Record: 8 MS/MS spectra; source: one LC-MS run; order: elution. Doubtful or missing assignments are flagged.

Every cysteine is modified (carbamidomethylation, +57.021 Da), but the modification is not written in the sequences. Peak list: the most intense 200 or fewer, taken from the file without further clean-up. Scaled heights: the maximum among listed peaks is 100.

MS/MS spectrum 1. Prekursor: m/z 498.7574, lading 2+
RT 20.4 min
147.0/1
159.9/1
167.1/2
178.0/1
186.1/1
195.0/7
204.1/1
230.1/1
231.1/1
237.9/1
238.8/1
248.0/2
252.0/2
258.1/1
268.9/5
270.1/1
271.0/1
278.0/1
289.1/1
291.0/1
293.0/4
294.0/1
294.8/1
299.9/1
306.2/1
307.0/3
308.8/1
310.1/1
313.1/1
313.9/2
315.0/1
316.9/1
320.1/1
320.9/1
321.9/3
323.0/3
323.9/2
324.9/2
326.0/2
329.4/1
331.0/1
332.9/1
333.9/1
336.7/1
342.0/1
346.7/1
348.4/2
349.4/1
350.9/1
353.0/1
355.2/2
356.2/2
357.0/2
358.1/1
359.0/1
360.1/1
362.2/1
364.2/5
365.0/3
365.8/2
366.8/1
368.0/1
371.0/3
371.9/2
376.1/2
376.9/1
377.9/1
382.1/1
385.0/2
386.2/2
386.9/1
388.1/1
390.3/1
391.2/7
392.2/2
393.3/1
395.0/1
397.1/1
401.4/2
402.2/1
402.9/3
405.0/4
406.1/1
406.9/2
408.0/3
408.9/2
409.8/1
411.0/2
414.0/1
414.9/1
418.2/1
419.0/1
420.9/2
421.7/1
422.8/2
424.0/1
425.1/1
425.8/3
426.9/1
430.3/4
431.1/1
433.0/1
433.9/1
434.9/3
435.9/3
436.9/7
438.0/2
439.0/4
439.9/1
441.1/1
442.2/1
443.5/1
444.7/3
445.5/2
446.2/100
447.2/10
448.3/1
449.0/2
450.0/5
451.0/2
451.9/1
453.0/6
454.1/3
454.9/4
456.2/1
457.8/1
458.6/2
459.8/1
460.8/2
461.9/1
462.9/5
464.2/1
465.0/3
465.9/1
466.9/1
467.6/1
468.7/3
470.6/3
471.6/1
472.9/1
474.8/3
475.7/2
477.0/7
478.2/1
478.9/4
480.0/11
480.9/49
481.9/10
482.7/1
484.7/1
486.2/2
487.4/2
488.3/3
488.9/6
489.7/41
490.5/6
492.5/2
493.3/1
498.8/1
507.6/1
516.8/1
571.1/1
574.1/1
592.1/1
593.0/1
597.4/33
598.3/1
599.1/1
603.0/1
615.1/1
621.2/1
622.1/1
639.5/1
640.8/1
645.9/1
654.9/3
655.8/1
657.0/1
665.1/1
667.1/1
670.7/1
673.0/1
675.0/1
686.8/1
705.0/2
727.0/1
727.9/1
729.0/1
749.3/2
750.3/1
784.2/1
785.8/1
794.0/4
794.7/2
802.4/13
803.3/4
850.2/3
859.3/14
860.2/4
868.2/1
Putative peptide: HGPLSEQTK
Confidence: 80%
Lower-ranked matches: none found
Peaks accounted for: parent-18^2+ (489.7), y8 (859.3), y7 (802.4), b2 (195.0), y7 13C (803.3), y8 13C (860.2), b4 (405.0), b8 (850.2), b4 13C (406.1)

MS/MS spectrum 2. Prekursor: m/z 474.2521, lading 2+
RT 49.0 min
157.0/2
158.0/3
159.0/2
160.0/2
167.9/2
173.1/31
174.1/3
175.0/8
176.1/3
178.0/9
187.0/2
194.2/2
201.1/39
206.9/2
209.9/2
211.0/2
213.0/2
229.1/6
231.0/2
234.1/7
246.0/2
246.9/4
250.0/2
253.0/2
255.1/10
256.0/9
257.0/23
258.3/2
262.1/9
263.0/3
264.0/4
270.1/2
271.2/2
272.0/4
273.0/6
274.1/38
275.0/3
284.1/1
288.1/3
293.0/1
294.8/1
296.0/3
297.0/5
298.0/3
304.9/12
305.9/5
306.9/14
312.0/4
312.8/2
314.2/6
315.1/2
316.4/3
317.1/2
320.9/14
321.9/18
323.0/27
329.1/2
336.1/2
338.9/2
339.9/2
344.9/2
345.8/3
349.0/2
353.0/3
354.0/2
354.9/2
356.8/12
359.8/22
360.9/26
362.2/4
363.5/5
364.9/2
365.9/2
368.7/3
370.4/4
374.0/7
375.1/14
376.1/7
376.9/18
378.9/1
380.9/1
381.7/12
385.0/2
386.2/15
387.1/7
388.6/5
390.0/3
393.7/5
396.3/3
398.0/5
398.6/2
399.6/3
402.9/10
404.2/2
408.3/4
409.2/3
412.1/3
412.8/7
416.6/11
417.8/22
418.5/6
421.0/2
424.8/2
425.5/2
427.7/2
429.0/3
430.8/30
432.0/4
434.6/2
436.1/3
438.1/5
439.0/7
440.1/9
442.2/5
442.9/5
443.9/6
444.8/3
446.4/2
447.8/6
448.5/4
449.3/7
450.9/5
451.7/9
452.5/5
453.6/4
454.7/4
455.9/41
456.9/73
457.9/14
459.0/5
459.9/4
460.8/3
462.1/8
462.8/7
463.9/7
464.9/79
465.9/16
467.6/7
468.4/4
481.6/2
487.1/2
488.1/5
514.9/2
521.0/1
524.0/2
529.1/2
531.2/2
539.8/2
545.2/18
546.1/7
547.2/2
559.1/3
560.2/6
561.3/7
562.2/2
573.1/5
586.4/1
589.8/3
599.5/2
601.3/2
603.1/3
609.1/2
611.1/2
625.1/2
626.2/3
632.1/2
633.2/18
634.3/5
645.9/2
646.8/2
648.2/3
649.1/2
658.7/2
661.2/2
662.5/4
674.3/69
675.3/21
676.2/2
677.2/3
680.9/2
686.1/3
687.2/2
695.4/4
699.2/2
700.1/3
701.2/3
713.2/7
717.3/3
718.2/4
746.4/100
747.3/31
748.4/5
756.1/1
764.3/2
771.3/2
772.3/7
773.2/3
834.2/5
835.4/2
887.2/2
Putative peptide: LCEGLISR
Confidence: 90%
Lower-ranked matches: none found
PTMs: only the fixed ones
Monoisotopic mass: 946.4906 Da
Explained intensity: 20%
Peaks accounted for: parent-18^2+ (464.9), y6 (674.3), b2 (274.1), y7^2+ (417.8), y6 13C (675.3), y5 (545.2), y3 or a3 (375.1), b3 (402.9), y2 (262.1), y1 (175.0), y5 13C (546.1)

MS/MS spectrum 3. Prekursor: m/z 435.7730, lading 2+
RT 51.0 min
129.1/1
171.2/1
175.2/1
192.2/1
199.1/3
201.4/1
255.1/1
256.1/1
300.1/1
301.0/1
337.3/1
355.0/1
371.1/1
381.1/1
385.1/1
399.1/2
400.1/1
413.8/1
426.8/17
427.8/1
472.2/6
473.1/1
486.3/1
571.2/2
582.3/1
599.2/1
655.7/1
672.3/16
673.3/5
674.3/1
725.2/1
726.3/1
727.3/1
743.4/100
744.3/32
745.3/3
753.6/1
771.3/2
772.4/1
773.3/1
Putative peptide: IVSVSIPR
Confidence: 60%
Lower-ranked matches: none found
Peaks accounted for: parent-18^2+ (426.8), y4 (472.2), b4 (399.1), y4 13C (473.1), b4 13C (400.1)

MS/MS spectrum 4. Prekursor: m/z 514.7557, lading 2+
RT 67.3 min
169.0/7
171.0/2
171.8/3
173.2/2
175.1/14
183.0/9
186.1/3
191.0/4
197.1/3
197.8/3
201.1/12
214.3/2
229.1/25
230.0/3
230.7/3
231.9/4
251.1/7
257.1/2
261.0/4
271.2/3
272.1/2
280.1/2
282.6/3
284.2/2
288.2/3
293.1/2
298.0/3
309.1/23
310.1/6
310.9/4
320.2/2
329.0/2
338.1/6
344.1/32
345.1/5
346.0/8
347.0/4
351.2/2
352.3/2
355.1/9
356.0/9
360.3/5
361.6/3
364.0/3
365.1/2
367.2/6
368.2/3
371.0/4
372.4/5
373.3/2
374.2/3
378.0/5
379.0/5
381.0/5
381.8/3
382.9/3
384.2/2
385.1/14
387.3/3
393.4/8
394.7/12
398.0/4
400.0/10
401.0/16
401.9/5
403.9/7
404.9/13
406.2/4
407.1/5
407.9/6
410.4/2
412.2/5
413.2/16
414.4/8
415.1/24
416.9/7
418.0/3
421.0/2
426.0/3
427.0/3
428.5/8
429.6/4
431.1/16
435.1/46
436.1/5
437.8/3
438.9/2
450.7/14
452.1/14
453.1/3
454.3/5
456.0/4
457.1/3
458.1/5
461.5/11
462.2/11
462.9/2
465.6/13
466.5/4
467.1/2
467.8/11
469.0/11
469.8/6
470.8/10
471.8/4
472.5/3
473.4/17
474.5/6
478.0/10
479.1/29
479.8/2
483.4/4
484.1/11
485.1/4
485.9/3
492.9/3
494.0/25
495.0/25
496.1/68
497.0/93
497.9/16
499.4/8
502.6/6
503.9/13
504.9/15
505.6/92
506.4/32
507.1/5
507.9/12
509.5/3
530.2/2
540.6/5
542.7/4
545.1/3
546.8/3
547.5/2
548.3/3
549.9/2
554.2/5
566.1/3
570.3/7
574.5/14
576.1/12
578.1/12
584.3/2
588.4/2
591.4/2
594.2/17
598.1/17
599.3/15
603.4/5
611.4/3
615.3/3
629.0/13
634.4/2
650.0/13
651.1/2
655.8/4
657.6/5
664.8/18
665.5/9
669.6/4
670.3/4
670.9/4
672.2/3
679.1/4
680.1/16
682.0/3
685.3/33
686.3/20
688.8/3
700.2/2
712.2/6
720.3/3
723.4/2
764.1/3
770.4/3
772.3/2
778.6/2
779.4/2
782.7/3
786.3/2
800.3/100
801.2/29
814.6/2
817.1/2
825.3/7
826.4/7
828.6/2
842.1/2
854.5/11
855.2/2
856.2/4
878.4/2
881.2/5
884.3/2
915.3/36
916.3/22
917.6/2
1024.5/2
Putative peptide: IDDSYFLR
Confidence: 80%
Lower-ranked matches: none found
Peaks accounted for: y6 (800.3), parent-18^2+ (505.6), y3 (435.1), y7 (915.3), y5 (685.3), b3 (344.1), y6 13C (801.2), b2 (229.1), y7 13C (916.3), b5 (594.2), b4 (431.1), b4-18 (413.2), y1 (175.1), a2 (201.1), b5-18 (576.1), y3 13C (436.1)

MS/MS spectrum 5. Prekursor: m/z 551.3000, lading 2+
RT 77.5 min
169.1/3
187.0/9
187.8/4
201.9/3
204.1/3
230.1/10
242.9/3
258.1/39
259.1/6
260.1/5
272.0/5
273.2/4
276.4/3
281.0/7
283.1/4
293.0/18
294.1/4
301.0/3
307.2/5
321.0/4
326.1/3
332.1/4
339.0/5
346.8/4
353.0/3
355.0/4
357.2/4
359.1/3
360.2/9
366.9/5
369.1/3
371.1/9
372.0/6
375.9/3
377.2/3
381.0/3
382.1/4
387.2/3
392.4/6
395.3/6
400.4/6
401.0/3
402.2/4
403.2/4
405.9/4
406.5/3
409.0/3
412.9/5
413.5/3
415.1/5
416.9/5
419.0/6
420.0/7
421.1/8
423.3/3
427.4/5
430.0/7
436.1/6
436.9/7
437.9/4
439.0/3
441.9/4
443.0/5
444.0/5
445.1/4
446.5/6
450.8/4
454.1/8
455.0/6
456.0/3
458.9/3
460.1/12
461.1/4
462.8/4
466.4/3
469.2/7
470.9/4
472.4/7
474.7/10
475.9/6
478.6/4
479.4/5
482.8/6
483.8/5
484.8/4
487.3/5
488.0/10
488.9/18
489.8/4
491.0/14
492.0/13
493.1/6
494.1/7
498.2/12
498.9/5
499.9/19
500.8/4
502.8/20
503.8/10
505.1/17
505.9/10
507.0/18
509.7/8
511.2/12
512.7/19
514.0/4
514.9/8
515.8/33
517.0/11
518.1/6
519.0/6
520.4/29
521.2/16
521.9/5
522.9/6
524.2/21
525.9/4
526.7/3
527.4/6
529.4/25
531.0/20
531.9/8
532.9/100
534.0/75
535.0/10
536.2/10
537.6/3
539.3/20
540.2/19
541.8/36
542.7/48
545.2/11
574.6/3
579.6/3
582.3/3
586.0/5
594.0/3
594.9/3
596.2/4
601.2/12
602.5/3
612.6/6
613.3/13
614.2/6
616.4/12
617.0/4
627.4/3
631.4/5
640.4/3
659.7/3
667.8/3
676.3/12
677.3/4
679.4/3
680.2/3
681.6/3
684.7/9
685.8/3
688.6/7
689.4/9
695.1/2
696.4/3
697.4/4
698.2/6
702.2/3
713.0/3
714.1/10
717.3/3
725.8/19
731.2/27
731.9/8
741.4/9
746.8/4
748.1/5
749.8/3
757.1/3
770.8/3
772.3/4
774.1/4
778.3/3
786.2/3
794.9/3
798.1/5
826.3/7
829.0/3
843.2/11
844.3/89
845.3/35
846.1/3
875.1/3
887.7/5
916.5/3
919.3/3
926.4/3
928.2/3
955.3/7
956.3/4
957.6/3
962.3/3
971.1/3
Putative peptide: AWLDDQILK
Confidence: 80%
Lower-ranked matches: none found
Peaks accounted for: y7 (844.3), b2 (258.1), y7 13C (845.3), y8^2+ (515.8), y6 (731.2), y5 (616.4), b5 (601.2), a2 (230.1), b3 (371.1)

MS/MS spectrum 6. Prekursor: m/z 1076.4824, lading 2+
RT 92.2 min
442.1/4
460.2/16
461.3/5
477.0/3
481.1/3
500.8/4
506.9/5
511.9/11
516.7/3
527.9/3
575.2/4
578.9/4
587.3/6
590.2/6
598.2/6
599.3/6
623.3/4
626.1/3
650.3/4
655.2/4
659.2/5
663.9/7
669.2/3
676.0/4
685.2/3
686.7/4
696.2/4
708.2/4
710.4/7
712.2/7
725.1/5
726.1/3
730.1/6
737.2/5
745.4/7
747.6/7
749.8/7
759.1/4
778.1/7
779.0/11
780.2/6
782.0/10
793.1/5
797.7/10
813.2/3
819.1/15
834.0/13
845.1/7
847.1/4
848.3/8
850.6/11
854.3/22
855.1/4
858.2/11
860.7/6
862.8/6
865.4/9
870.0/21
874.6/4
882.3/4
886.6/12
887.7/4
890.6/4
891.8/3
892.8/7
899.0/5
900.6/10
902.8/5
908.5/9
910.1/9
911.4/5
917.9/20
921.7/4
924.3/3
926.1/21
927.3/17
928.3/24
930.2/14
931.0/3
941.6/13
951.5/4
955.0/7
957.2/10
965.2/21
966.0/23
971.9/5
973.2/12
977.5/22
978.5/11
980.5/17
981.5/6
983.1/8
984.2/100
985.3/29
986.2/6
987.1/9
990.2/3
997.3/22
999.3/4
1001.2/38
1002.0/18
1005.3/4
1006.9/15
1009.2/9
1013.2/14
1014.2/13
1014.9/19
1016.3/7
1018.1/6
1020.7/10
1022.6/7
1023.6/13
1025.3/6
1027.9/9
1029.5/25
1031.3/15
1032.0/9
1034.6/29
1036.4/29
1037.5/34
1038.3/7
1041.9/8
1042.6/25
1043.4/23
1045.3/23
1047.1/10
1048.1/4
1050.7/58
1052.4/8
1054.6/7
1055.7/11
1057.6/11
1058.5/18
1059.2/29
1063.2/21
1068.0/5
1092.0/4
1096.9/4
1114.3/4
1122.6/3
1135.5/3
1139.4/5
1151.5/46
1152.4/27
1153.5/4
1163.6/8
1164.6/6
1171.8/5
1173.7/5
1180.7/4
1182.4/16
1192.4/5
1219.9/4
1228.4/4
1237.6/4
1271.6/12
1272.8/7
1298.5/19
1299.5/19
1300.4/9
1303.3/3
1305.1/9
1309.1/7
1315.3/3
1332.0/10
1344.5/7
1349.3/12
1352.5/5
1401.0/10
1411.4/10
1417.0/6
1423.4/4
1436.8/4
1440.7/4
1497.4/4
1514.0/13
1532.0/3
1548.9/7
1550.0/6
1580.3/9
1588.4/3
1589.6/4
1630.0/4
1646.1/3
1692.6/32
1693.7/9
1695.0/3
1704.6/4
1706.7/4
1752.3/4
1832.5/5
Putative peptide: TTYCEQAFPGFNYLPMGR
Confidence: 75%
Lower-ranked matches: none found
Peaks accounted for: b8-17 (984.2), y10 (1151.5), b8 (1001.2), b14 (1692.6), b8-17 13C (985.3), y10 13C (1152.4), y8 (997.3), b7 (854.3), y11 (1298.5), b8 13C (1002.0), y4 (460.2), a8 (973.2), b14 13C (1693.7), y4 13C (461.3), b5 (655.2), y4-18 (442.1), b7 13C (855.1)

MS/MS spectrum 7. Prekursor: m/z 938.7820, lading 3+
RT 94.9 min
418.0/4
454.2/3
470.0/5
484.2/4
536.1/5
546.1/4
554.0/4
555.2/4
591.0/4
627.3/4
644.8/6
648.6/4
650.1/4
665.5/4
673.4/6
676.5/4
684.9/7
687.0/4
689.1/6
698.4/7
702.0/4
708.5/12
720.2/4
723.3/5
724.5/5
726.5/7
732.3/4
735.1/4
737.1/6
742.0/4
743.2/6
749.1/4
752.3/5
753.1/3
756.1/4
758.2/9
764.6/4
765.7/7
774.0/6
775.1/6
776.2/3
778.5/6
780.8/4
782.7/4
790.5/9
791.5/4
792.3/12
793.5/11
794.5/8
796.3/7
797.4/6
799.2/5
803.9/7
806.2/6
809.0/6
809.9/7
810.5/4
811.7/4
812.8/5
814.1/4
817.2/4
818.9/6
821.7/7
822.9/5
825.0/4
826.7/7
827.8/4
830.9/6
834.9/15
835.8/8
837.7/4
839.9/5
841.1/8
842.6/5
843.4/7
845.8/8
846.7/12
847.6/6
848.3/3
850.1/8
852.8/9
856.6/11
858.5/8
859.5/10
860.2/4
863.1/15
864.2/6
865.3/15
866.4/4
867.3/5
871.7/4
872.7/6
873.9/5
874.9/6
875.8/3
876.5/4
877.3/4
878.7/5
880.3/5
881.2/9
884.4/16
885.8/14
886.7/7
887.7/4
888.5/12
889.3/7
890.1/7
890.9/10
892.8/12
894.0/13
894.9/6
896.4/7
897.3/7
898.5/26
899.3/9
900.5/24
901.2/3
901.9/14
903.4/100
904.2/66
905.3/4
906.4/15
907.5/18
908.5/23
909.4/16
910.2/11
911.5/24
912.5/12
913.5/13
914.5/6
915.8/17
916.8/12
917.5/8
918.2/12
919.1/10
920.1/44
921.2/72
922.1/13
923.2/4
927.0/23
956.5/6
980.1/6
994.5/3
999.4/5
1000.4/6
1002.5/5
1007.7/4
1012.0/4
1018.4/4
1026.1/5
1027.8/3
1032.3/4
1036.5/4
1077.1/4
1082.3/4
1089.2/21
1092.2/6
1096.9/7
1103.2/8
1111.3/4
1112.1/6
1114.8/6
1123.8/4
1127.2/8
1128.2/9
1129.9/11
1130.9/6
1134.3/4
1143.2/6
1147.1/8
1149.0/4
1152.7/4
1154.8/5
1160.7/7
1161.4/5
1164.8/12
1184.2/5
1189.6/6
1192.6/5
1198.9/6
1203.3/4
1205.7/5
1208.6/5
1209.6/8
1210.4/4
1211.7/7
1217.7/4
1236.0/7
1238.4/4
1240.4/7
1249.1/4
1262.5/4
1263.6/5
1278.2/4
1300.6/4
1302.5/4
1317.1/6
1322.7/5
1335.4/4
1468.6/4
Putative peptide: unknown

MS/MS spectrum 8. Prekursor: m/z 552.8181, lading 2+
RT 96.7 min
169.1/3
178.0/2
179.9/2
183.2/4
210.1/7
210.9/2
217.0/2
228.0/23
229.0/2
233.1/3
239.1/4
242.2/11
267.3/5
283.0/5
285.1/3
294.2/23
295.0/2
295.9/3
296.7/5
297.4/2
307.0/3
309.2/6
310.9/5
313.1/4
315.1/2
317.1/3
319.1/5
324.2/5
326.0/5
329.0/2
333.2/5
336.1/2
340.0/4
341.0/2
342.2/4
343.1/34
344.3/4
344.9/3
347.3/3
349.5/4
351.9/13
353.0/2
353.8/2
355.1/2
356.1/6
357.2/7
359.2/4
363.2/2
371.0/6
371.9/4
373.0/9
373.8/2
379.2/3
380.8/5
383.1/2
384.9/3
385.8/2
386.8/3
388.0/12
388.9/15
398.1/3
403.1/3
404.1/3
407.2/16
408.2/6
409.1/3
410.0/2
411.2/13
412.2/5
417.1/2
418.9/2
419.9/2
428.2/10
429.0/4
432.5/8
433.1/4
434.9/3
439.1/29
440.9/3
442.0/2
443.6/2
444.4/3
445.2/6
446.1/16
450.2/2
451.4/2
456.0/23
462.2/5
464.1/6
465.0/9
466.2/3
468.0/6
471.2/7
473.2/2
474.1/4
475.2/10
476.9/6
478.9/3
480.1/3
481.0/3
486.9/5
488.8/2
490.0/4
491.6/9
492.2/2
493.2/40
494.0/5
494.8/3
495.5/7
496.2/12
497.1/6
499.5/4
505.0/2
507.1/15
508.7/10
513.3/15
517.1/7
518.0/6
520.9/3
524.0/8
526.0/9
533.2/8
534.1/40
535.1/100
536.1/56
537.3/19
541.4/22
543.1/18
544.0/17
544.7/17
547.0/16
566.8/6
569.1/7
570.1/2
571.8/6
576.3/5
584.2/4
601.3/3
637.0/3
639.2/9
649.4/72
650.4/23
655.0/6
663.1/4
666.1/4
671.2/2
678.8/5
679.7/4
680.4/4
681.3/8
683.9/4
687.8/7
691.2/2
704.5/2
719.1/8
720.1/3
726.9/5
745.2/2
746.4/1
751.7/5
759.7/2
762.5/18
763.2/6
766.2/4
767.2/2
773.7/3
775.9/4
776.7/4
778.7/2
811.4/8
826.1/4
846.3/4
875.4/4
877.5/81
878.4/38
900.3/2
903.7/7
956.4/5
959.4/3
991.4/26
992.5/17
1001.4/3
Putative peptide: INDLLELFK
Confidence: 95%
Lower-ranked matches: none found
PTMs: none
Monoisotopic mass: 1103.6227 Da
Explained intensity: 30%
Peaks accounted for: y7 (877.5), y5 (649.4), y7 13C (878.4), b3 (343.1), b4-17 or y7^2+ (439.1), y8 (991.4), b2 (228.0), y2 (294.2), b4 (456.0), y5 13C (650.4), y6 (762.5), y8 13C (992.5), y3 (407.2), y8^2+ (496.2), b7 (811.4), b2-18 (210.1), y3 13C (408.2), b3-17 (326.0)

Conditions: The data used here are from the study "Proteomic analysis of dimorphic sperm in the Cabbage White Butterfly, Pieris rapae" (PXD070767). In terms of species, the sample is from Pieris rapae rapae. The study characterizes the sperm proteome of the Cabbage White butterfly, comparing fertilizing eupyrene sperm with anucleate apyrene sperm. Sperm morphs were separated by panning from wild-caught adult males, pooled three males per biological replicate (six per morph), and analyzed label-free with technical replicates. Sperm from ejaculatory duct separated by panning in PBS with protease inhibitor, pelleted; tryptic peptides on 50 cm PepMap C18, 240 min gradient, Orbitrap Fusion Lumos DDA positive mode, CID MS2; label-free quantification in Proteome Discoverer 2.4. The protease here was trypsin. Mass spectrometer: Orbitrap Fusion Lumos. Fragmentation method: CID. Fragment tolerance: 0.5 m/z.